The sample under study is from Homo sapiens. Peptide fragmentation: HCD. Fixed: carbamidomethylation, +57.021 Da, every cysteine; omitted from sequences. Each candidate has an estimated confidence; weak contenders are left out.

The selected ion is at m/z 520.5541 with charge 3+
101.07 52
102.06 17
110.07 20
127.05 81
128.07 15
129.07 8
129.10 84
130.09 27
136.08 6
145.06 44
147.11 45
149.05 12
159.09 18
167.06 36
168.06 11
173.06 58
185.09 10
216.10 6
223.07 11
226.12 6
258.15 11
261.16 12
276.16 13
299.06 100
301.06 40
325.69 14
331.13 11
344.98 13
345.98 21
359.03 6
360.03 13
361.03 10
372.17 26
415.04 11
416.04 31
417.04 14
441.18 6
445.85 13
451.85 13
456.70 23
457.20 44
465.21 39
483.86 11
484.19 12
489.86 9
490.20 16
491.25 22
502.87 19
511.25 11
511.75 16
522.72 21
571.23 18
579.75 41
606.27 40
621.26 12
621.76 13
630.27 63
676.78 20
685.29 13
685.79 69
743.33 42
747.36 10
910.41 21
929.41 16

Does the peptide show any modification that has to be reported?
Nope.

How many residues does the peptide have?
It has 13 residues.

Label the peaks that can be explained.
147.11: y1, 276.16: y2, 491.25: y4, 606.27: y5, 743.33: y6, 372.17: y6++, 929.41: y7, 465.21: y7++, 522.72: y8++, 579.75: y9++, 630.27: y10++, 173.06: b2, 129.10: y1-H2O, 130.09: y1-NH3, 258.15: y2-H2O, 456.70: y7-NH3++, 571.23: y9-NH3++, 621.26: y10-H2O++, 621.76: y10-NH3++, 685.29: y11-H2O++, 685.79: y11-NH3++, 145.06: a2, 216.10: internal TN, 331.13: internal TND, 101.07: imm Q, 102.06: imm E, 110.07: imm H, 159.09: imm W

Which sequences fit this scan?
GDQTNDWHDSQEK - 99%

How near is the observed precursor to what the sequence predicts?
The theoretical value, m/z 520.5501, yields a relative error of +7.7 ppm.